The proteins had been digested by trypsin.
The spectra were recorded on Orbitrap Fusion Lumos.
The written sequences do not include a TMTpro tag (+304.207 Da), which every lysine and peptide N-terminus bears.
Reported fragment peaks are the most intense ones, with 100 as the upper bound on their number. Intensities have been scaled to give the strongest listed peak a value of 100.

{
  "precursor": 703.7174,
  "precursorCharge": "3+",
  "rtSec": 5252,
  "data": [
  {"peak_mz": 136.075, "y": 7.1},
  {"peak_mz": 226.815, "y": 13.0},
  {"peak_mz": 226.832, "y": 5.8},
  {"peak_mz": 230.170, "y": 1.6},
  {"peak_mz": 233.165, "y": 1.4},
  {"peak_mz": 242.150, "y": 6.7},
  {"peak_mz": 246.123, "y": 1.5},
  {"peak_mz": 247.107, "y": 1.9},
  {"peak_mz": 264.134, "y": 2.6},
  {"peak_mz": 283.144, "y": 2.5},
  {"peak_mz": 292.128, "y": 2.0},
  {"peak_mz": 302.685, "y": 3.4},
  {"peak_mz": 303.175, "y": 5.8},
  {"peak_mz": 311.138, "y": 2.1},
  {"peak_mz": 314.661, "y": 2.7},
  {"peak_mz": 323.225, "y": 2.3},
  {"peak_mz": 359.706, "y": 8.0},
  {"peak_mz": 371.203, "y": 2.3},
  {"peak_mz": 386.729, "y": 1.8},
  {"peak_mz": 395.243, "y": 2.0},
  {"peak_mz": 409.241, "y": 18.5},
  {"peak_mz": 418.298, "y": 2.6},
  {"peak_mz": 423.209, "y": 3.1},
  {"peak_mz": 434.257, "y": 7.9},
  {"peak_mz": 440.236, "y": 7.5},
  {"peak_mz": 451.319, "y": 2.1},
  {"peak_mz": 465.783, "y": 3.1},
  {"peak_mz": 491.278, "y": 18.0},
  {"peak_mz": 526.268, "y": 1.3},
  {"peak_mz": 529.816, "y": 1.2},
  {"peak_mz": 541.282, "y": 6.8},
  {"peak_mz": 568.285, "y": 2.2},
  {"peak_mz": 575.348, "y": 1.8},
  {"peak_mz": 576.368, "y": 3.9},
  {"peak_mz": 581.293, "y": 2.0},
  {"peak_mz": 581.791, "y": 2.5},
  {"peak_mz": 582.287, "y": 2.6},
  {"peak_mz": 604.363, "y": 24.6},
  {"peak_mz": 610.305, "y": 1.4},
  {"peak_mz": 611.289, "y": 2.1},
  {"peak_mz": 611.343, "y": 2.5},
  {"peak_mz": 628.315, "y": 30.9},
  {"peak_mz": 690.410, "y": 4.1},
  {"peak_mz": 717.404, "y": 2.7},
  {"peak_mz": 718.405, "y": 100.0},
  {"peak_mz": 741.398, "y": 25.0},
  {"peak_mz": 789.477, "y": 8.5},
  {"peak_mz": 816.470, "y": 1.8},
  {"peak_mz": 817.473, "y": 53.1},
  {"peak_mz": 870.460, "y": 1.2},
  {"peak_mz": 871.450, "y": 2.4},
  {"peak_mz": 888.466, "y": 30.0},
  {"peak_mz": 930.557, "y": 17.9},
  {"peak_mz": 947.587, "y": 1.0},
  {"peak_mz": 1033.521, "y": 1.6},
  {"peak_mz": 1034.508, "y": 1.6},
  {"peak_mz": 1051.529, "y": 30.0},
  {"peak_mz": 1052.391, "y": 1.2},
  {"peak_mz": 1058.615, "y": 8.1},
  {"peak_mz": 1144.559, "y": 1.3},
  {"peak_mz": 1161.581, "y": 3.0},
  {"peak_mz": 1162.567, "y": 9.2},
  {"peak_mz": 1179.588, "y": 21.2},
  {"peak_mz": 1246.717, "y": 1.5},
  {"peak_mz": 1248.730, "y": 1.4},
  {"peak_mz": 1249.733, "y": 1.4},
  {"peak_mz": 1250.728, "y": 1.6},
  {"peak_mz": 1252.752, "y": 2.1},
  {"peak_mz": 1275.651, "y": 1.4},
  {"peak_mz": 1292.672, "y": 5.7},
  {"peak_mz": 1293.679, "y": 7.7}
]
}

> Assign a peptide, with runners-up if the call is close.
EGLNVLQYFISTHGAR
Confidence in the match: near certain, 99%

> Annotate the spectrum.
Y immonium 136.075
int. LQ 242.150
int. QY-CO 264.134
int. YF-CO 283.144
int. QY 292.128
y3 303.175
int. YF 311.138
y6++ 314.661
y7++ 371.203
y4-NH3 423.209
b1 434.257
y4 440.236
b2 491.278
y9++ 526.268
y5 541.282
a3 576.368
y10-H2O++ 581.293
y10-H2O++ iso1 581.791
b3 604.363
y6-H2O 610.305
y6-NH3 611.289
y6 628.315
a4 690.410
b4 718.405
y7 741.398
a5 789.477
b5 817.473
y8-H2O 870.460
y8 888.466
b6 930.557
y9-H2O 1033.521
y9-NH3 1034.508
y9 1051.529
b7 1058.615
y10-H2O 1161.581
y10-NH3 1162.567
y10 1179.588
y11-NH3 1275.651
y11 1292.672
y11 iso1 1293.679

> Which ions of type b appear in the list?
b1, b2, b3, b4, b5, b6 and b7.

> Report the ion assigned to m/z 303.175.
The ion y3 accounts for m/z 303.175: the last 3 residues (GAR), charge 1+.

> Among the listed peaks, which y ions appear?
y3, y4, y5, y6, y7, y8, y9, y10 and y11.

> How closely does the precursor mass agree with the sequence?
The mass error is -1.7 ppm, as the calculated m/z is 703.7186.